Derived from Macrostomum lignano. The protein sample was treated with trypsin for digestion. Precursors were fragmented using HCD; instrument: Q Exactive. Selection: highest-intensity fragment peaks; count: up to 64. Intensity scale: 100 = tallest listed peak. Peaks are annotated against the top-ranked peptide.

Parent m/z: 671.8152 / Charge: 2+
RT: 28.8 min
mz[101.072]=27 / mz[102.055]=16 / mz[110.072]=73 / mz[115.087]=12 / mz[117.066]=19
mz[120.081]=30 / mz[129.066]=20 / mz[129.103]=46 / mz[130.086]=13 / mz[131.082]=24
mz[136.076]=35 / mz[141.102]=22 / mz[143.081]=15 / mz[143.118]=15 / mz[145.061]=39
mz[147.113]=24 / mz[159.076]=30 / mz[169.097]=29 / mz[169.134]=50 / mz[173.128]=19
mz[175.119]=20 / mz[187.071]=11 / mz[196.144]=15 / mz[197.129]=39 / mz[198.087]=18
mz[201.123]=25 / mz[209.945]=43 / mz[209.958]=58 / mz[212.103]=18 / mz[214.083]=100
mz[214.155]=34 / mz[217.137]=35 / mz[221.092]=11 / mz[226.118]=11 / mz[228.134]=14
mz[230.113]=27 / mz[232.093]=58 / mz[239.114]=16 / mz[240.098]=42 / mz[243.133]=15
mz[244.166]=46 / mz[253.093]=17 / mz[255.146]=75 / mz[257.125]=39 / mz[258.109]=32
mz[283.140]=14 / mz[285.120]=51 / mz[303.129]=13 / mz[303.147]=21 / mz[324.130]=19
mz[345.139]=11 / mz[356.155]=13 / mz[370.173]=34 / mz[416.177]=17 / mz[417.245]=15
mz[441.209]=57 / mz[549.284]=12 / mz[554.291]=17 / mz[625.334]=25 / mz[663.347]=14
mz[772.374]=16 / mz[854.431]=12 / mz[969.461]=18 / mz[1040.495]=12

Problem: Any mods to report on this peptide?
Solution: None.

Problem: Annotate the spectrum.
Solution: y2 255.146 | y3 370.173 | y4 441.209 | y5 554.291 | y6 625.334 | y8 854.431 | y9 969.461 | y10 1040.495 | b2 145.061 | b3 232.093 | b4 303.129 | b3-H2O 214.083 | b4-H2O 285.120 | b5-H2O 356.155 | a2 117.066 | int. SAA-H2O 212.103 | int. SAA 230.113 | int. AAD 258.109 | int. ADH 324.130 | int. DTQ 345.139 | int. ADTQ 416.177 | immonium Q 101.072 | immonium H 110.072

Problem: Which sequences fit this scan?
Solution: SGSAADTQAIADHV (confidence 99%)

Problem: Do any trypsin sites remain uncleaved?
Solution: No missed sites.

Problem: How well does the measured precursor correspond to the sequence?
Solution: Taking 671.8153 as the calculated m/z, the error equals -0.2 ppm.